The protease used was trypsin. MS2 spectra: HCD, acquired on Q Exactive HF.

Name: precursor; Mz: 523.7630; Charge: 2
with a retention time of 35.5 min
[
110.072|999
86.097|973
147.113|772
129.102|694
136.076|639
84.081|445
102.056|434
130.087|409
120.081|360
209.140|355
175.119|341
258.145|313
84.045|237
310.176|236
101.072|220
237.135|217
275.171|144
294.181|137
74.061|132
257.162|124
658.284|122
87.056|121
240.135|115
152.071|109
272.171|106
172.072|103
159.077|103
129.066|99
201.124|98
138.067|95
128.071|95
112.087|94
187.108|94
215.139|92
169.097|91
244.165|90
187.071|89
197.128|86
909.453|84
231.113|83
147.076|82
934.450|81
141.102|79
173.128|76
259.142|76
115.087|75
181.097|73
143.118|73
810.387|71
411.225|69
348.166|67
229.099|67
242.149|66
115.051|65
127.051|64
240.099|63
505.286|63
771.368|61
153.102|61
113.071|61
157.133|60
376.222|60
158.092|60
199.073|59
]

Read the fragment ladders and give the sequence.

The precursor ion at m/z 523.7630 carries charge 2+, so its neutral mass is 1045.511 Da.

y ladder, starting at 19.018 for water plus a proton, read from the C-terminus:
y1 147.113: +128.095 = K
y 810.387: +663.274 = a gap, left open
y 909.453: +99.066 = V
Last y ion to whole peptide (MH+): 137.07 = H

b series, read from the N-terminus, starting from a proton (1.007):
b2 237.135: +236.128 = a mass that would fit H + V
b 658.284: +421.149 = a gap, left open
b 771.368: +113.084 = L/I
Final b -> MH+ less water: 257.14 = a mass that would fit E + K, or R + T

From b 771.368, y 147.113 and the neutral mass: 129.05 = E

Partial sequence: HV<421.149>LEK. Leu and Ile weigh the same, so both are written L.

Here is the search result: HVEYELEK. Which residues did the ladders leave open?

EYE weighs 421.149, for the gap of 421.149.
Calculated mass 1045.508 Da; observed 1045.511 Da.

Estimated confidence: confident
Annotated peaks: 84.045 E-H2O immonium; 84.081 K-NH3 immonium; 86.097 L/I immonium; 102.056 E immonium; 110.072 H immonium; 129.102 y1-H2O; 130.087 y1-NH3; 136.076 Y immonium; 147.113 y1; 209.140 a2; 237.135 b2; 258.145 y2-H2O; 348.166 b3-H2O; 658.284 b5; 771.368 b6; 810.387 y6; 909.453 y7